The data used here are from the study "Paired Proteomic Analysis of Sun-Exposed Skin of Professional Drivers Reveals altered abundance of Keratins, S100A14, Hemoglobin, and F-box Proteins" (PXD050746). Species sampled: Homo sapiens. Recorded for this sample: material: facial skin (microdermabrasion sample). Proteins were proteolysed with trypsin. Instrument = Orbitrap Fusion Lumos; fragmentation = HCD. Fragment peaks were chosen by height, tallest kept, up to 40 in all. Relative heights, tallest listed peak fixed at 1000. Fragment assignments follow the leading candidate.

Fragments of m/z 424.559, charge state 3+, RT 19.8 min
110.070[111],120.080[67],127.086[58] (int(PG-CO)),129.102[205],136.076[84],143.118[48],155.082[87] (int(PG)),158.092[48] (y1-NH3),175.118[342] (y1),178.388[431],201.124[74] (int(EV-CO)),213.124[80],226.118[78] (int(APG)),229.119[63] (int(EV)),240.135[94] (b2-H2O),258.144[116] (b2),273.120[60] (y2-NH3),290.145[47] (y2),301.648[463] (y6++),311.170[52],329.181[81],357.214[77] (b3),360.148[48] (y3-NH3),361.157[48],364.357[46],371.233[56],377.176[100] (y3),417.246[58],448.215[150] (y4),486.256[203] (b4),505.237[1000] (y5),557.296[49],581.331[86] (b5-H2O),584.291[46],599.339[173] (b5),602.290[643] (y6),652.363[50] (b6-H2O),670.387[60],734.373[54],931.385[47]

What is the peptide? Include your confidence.
KEVELAPGASDR
Confidence: 0.99

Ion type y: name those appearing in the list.
y1, y2, y3, y4, y5 and y6.